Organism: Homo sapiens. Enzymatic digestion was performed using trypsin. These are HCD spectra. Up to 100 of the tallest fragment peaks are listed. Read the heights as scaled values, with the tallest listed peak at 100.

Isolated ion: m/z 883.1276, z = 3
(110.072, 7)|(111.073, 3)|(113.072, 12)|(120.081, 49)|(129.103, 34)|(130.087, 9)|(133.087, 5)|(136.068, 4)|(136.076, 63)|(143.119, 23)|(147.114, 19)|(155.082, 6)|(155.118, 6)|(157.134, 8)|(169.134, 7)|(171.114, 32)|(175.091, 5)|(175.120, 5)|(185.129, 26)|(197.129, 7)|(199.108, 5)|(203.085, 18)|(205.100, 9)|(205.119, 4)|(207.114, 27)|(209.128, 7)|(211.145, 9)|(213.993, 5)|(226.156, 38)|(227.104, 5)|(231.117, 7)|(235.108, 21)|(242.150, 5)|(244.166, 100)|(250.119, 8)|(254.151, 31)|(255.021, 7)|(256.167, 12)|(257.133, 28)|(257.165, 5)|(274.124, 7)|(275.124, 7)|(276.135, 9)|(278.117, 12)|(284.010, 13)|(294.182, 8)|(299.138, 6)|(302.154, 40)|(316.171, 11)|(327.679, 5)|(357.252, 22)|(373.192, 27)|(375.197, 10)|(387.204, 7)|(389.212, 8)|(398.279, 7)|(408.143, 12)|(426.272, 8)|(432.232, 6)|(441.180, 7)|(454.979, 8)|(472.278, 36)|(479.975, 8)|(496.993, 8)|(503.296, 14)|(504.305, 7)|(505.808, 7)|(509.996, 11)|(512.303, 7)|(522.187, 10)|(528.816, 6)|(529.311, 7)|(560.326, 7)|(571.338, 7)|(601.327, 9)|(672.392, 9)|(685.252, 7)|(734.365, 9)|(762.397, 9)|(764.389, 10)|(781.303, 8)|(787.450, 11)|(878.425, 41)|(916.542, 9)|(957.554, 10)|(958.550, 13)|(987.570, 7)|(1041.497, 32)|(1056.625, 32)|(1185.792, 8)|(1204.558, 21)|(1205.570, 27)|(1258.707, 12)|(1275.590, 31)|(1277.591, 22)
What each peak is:
147.114: y1 +K
244.166: y2 +P
357.252: y3 +L
472.278: y4 +D
601.327: y5 +E
764.389: y6 +Y
878.425: y7 +N
1041.497: y8 +Y
1204.558: y9 +Y
1275.590: y10 +A
958.550: b10
529.311: b11^2+ +V
129.103: y1-H2O
130.087: y1-NH3
226.156: y2-H2O
242.150: int(LAG)
256.167: int(ALA)
257.165: int(AGK)
276.135: int(GFA)
302.154: int(AVM)
316.171: int(MAL)
373.192: int(AVMA)
408.143: int(YED)
441.180: int(YYN)
522.187: int(NYED)
120.081: F immonium
136.076: Y immonium
1205.570: y9 isotope
What it could be: {"(+42.01)-ASLLAGKGFAVMALAYYNYEDLPK": "70%", "ASLLAGK(+42.01)GFAVMALAYYNYEDLPK": "25%"}
Measured neutral mass: 2646.361 Da